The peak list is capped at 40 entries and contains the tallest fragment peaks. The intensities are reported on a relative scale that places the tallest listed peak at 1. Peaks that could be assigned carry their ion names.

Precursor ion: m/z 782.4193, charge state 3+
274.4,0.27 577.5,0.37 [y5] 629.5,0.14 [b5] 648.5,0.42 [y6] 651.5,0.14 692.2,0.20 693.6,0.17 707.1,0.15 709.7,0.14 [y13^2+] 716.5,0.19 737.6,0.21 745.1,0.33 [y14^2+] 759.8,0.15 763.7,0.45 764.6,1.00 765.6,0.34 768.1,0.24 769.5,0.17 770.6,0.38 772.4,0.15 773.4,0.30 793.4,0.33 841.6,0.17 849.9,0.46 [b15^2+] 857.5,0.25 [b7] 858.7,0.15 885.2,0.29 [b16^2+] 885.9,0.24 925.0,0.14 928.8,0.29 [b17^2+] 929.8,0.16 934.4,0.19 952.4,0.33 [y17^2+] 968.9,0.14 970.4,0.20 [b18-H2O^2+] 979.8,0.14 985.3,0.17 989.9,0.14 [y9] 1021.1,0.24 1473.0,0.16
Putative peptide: EVDVWEVAPLFADLLASTTIR, probability 0.90
Modified residues: none; Share of listed intensity explained: 33%; Backbone bonds with an ion: 8 of 20; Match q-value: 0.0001; Precursor neutral mass: 2344.236 Da; Stretches of unproven order: E1-V4, E6-V7, P9-A12, D13-L15, T18-R21

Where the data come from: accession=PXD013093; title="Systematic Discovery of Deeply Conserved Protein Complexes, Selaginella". The sample analysed here came from Selaginella moellendorffii. The sample: run type: fraction series; material: green tissue; extract: native protein extract, size exclusion chromatography; fraction: SEC fraction 26. Enzyme: trypsin. The mass spectrometer was Orbitrap Fusion Lumos. Expect fragment mass errors of up to 0.5 m/z.